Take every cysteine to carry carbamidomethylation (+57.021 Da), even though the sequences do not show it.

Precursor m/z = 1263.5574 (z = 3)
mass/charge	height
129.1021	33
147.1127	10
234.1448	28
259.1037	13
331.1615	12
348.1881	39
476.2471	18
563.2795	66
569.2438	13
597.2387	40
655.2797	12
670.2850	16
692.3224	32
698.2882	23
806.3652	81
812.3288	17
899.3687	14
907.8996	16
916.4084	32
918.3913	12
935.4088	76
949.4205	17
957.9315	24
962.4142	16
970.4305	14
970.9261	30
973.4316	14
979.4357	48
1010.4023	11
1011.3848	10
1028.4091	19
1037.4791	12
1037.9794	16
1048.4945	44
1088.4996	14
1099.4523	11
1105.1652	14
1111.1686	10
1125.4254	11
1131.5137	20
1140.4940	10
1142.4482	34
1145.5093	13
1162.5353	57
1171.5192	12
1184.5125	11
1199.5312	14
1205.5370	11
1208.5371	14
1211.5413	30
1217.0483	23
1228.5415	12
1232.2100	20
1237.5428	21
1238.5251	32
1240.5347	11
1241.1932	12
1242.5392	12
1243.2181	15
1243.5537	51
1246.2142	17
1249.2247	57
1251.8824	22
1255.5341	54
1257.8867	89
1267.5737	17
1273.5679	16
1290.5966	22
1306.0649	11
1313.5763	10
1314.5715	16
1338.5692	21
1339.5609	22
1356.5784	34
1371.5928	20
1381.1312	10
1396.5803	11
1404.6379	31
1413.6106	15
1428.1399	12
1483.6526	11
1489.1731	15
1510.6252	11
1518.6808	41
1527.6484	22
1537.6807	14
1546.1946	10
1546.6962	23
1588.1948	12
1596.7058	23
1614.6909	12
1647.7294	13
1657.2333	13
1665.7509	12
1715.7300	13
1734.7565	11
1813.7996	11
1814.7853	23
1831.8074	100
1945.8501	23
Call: [Acetyl]-NTSN[Deamidated]HTNSENLTGNSTKNPSENNQNLENESQNSK
Certainty: leaning, 65%
Runners-up: [Acetyl]-N[Deamidated]TSNHTNSENLTGNSTKNPSENNQNLENESQNSK (doubtful, 35%)
Precursor neutral mass: 3787.650 Da
Fragment annotation, taking the likeliest candidate:
147.1127: y1
234.1448: y2
348.1881: y3
476.2471: y4
563.2795: y5
692.3224: y6
806.3652: y7
935.4088: y8
1048.4945: y9
1162.5353: y10
1290.5966: y11
1404.6379: y12
1518.6808: y13
1647.7294: y14
1734.7565: y15
1831.8074: y16
916.4084: y16++
1945.8501: y17
973.4316: y17++
1037.4791: y18++
1131.5137: y20++
1217.0483: y22++
1267.5737: y23++
1381.1312: y25++
1489.1731: y27++
1546.1946: y28++
1596.7058: y29++
1211.5413: y33+++
1142.4482: b10
1255.5341: b11
1356.5784: b12
1527.6484: b14
1715.7300: b16
979.4357: b18++
129.1021: y1-H2O
331.1615: y3-NH3
918.3913: y8-NH3
1145.5093: y10-NH3
1273.5679: y11-NH3
1813.7996: y16-H2O
1814.7853: y16-NH3
907.8996: y16-NH3++
1208.5371: y22-NH3++
1537.6807: y28-NH3++
1588.1948: y29-NH3++
1338.5692: b12-H2O
970.4305: b18-H2O++
970.9261: b18-NH3++
1184.5125: b22-NH3++
1483.6526: b27-NH3++
1257.8867: precursor-NH3+++
259.1037: internal-GNS
670.2850: internal-PSENNQ
1037.9794: y18++ 13C
1339.5609: b12-H2O 13C
1546.6962: y28++ 13C

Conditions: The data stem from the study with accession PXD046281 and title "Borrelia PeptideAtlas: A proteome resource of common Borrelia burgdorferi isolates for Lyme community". Source organism: Borreliella burgdorferi. Recorded for this sample: run type: fraction series; strain: B31-5A4; extract: total proteome, high pH reversed-phase fractionation; fraction: fraction 7.